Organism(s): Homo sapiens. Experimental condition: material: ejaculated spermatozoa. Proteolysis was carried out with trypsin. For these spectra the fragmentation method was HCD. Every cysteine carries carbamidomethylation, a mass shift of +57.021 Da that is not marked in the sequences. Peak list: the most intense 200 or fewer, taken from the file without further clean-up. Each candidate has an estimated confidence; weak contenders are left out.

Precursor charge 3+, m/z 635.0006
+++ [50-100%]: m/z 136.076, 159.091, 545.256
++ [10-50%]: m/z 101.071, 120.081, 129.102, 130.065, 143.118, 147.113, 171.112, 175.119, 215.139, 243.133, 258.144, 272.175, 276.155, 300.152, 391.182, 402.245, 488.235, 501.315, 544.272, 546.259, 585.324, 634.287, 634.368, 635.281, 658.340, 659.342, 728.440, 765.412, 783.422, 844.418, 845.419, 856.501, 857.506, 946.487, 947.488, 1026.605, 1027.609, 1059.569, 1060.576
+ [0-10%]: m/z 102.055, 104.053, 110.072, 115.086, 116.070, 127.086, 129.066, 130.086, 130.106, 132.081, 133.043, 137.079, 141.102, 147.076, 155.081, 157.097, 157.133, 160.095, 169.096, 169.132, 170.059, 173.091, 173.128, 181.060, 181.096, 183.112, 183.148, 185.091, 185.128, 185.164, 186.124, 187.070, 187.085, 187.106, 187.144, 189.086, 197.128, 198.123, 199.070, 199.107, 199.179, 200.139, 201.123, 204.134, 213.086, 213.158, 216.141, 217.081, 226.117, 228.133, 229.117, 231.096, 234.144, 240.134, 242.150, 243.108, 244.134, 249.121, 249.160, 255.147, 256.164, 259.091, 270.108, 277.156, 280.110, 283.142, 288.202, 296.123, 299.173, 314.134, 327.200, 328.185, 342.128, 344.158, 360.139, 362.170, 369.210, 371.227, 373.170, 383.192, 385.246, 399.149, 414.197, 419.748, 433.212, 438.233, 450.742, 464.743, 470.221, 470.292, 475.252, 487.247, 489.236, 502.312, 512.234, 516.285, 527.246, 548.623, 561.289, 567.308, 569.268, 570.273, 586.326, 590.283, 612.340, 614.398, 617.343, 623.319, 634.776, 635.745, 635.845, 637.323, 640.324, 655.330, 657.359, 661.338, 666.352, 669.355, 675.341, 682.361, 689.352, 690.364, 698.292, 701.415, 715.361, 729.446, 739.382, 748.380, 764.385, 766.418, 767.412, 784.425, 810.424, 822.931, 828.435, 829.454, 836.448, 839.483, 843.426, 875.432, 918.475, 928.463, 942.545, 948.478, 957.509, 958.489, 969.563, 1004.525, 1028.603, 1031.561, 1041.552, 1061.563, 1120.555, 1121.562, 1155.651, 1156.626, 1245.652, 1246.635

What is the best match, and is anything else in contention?
KEIVDPTYLWIGPN[Deamidated]EK
Assignment confidence: 99%
Other contenders: -

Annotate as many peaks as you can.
[(136.076, "immonium Y"), (159.091, "immonium W"), (545.256, "y5"), (129.102, "y1-H2O"), (276.155, "y2"), (946.487, "b8"), (658.340, "y6"), (1059.569, "b9"), (844.418, "y7"), (215.139, "internal-EI-CO"), (765.412, "b7-H2O"), (488.235, "y4"), (258.144, "b2"), (585.324, "b5"), (243.133, "internal-EI"), (783.422, "b7"), (147.113, "y1"), (391.182, "y3"), (1060.576, "b9 13C"), (947.488, "b8 13C"), (143.118, "internal-IG-CO"), (546.259, "y5 13C"), (171.112, "internal-IG"), (659.342, "y6 13C"), (845.419, "y7 13C"), (957.509, "y8"), (383.192, "internal-IGPN[Deamidated]"), (130.086, "y1-NH3"), (240.134, "b2-H2O"), (1245.652, "b10"), (766.418, "b7-H2O 13C"), (160.095, "immonium W 13C"), (102.055, "immonium E"), (784.425, "b7 13C"), (586.326, "b5 13C"), (470.292, "b4"), (527.246, "y5-H2O"), (249.160, "internal-YL-CO"), (213.086, "internal-DP"), (464.743, "b8-H2O^2+"), (489.236, "y4 13C"), (277.156, "internal-YL"), (137.079, "immonium Y 13C"), (270.108, "internal-GPN[Deamidated]"), (470.221, "y4-H2O"), (342.128, "internal-PN[Deamidated]E"), (199.107, "internal-PT"), (1041.552, "b9-H2O"), (155.081, "internal-GP"), (399.149, "internal-GPN[Deamidated]E"), (328.185, "internal-IVD"), (414.197, "y7-NH3^2+"), (127.086, "internal-GP-CO"), (640.324, "y6-H2O"), (181.096, "internal-PT-H2O"), (185.164, "internal-IV-CO"), (567.308, "b5-H2O"), (661.338, "internal-PTYLW"), (314.134, "internal-DPT"), (371.227, "b3"), (475.252, "internal-PTYL"), (373.170, "y3-H2O"), (213.158, "internal-IV"), (130.106, "y1-H2O 13C"), (344.158, "internal-PTY-H2O"), (216.141, "internal-EI-CO 13C"), (296.123, "internal-DPT-H2O"), (362.170, "internal-PTY"), (244.134, "internal-EI 13C"), (185.091, "internal-DP-CO")]